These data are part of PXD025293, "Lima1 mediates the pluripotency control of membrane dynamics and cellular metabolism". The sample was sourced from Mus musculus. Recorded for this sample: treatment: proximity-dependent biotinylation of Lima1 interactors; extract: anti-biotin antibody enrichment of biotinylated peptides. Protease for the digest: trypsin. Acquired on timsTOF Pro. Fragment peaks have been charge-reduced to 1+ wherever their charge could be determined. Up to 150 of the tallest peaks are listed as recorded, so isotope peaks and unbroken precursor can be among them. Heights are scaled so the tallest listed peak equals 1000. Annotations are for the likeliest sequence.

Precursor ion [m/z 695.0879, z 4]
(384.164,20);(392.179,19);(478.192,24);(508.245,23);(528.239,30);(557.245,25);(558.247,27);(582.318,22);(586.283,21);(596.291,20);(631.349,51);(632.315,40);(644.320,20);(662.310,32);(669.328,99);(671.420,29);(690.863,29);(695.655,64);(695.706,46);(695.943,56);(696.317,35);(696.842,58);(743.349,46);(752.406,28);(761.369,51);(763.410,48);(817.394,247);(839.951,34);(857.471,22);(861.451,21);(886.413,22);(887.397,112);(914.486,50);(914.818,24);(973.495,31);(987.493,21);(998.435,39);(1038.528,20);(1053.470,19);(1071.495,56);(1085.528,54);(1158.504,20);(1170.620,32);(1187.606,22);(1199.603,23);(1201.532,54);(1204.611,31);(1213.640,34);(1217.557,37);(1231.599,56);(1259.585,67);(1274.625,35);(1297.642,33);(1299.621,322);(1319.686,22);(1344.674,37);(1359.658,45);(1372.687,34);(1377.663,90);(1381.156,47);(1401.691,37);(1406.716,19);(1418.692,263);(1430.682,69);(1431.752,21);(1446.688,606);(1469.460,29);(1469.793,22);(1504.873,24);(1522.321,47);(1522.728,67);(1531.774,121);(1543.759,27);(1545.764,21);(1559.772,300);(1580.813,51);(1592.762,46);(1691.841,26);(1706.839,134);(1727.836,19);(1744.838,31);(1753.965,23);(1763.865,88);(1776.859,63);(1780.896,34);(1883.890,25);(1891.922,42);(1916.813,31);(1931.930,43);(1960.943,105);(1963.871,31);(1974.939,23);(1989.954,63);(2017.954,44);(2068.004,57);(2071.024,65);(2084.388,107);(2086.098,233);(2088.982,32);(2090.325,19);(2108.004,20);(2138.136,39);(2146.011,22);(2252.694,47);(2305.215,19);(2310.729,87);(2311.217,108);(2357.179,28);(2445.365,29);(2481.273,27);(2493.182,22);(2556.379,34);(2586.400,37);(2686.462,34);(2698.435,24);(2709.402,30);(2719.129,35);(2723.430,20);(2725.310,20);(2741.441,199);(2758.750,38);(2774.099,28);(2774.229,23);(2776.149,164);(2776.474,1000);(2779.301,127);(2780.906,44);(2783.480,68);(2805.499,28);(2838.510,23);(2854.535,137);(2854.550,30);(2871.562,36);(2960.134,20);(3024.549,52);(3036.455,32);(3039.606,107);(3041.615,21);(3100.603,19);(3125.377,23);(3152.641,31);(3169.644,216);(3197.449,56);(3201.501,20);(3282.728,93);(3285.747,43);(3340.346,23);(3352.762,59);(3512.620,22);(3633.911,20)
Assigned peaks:
ion	m/z
b13	1446.688
b12	1299.621
b14	1559.772
a13	1418.692
b8	817.394
b15	1706.839
a14	1531.774
b18	1960.943
b16	1763.865
a19	1989.954
y11	1071.495
y12-NH3	1201.532
y15	1592.762
y7-NH3	743.349
b19	2017.954
b17	1891.922
y5	632.315
b20	2088.982
b9	973.495
b6	557.245
b21	2146.011
y9	886.413
y19	2108.004
Match: SGAFGHLFRPDNFIFGQS(-h2o)GAGNNWAK
Probability: 0.85
Next best: none
Mass error: -1.2 ppm; Bonds covered: 15 of 25; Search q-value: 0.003; Protein's organism: Mus musculus; Order not fixed by the main ion series: S1-H6, P10-D11, N22-K26